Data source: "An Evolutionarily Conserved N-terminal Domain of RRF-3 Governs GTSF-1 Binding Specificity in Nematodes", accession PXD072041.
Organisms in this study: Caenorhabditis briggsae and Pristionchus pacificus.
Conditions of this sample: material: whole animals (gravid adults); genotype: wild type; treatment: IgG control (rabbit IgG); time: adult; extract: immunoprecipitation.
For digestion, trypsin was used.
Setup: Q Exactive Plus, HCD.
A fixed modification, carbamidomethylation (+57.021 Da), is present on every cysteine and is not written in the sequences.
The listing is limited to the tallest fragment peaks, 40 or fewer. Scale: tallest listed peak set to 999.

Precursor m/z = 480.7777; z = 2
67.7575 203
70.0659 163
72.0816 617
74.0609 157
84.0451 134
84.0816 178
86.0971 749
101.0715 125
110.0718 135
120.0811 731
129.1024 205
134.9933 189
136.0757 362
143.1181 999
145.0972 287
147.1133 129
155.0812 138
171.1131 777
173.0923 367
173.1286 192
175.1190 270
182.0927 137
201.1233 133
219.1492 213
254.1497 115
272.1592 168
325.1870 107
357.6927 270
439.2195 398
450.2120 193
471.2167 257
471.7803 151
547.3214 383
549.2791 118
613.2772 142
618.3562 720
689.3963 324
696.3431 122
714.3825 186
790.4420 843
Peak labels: 175.1190 = y1, 547.3214 = y5, 618.3562 = y6, 689.3963 = y7, 790.4420 = y8, 171.1131 = b2, 272.1592 = b3, 254.1497 = b3-H2O, 325.1870 = b4-H2O, 143.1181 = a2, 145.0972 = internal-TA-CO, 155.0812 = internal-TA-H2O, 173.0923 = internal-TA, 173.1286 = internal-VT-CO, 201.1233 = internal-VT, 72.0816 = imm. V, 74.0609 = imm. T, 86.0971 = imm. L/I
Hits: {"AVTAASTALR": "99%"}
Elemental formula: C40H73N13O14
Calculated monoisotopic mass: 959.5400 Da
Precursor error: +0.9 ppm
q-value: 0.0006
Source protein: NADH dehydrogenase [ubiquinone] 1 alpha subcomplex subunit 2 (WBGene00280471, A0A454XPZ1)
Protein's organism: Pristionchus pacificus